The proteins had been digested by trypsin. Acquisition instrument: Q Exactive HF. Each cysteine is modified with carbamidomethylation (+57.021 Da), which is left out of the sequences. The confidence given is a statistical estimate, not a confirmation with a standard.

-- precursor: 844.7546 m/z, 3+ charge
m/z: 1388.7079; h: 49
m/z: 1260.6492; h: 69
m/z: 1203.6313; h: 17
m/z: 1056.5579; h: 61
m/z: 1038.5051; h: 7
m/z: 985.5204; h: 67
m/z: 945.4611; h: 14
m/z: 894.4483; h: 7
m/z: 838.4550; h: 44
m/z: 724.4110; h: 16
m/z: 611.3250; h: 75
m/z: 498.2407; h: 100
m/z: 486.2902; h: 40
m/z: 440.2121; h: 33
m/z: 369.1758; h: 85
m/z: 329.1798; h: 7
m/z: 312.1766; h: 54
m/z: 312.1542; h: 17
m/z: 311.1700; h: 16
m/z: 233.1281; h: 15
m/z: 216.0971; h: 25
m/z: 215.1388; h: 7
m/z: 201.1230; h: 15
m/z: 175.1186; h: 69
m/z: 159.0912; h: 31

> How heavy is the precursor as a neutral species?
Neutral mass = 3 × (m/z − 1.00728) = 2531.242 Da.

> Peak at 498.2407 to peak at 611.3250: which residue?
The two peaks differ by 113.0843; this matches leucine or isoleucine (L/I), residue mass 113.0841.

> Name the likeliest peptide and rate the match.
1) QSLGAWTAAEEGAGFAFNIIGEHR | strong, 90%

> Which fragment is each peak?
159.0912 -> immonium W, 175.1186 -> y(1), 201.1230 -> int. SL, 216.0971 -> b(2), 311.1700 -> b(3)-H2O, 312.1542 -> b(3)-NH3, 312.1766 -> y(2), 329.1798 -> b(3), 369.1758 -> b(4)-NH3, 440.2121 -> b(5)-NH3, 498.2407 -> y(4), 611.3250 -> y(5), 724.4110 -> y(6), 838.4550 -> y(7), 945.4611 -> y(18) 2+, 985.5204 -> y(8), 1038.5051 -> y(19) 2+, 1056.5579 -> y(9), 1203.6313 -> y(10), 1260.6492 -> y(11), 1388.7079 -> y(13)

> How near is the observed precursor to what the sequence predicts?
m/z (calc) = 844.7471; error = +8.9 ppm.

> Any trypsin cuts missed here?
Missed cleavages: none.

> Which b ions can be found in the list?
b2 and b3.